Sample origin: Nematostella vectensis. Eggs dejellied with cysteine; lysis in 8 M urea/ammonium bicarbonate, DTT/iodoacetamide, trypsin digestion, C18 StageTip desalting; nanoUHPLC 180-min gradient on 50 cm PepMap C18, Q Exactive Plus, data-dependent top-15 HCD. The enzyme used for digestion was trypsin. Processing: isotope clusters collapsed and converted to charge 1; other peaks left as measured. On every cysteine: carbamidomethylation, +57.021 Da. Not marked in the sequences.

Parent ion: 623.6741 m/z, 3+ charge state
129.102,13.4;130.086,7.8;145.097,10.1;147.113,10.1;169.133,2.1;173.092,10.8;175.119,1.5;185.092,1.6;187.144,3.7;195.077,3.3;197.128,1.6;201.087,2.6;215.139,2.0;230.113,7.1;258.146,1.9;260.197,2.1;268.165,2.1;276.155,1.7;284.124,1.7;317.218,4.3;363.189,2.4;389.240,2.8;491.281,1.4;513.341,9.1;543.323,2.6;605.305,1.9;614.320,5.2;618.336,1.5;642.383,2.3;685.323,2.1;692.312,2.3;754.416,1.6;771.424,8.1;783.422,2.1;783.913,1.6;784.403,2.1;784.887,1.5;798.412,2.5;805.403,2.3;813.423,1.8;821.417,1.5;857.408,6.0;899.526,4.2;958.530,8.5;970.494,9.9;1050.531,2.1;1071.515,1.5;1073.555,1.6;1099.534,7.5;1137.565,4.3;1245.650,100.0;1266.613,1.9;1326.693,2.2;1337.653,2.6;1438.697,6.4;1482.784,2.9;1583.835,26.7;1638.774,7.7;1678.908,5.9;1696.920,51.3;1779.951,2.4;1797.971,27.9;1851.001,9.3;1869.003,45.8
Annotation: 147.113 (y1 +K); 260.197 (y2 +L); 317.218 (y3 +G); 513.341 (y5 +PV); 642.383 (y6 +E); 771.424 (y7 +E); 899.526 (y8 +K); 1326.693 (y12); 1482.784 (y13 +R); 1583.835 (y14 +T); 1696.920 (y15 +I); 1797.971 (y16 +T); 173.092 (b2 +AT); 543.323 (b5 +ITR); 754.416 (b7 +PN); 970.494 (b9 +TD); 614.320 (b11²⁺ +KE); 805.403 (b15²⁺); 129.102 (y1-H2O); 130.086 (y1-NH3); 783.422 (y14-H2O²⁺); 783.913 (y14-NH3²⁺); 1678.908 (y15-H2O); 1779.951 (y16-H2O); 268.165 (b3-H2O); 145.097 (a2); 1869.003 (precursor); 169.133 (internal PV-CO); 187.144 (internal TI-CO); 197.128 (internal PV); 215.139 (internal TI); 258.146 (internal KE)
Peptide call: ATITRPNTDKEEPVGLK
Match probability: 0.99
Chemical formula: C80H137N23O28 | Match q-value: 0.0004 | Source protein: Calponin-homology (CH) domain-containing protein (NEMVEDRAFT_v1g239614, A7RNL3) | Stretches of unproven order: P6-N7, T8-D9, P13-V14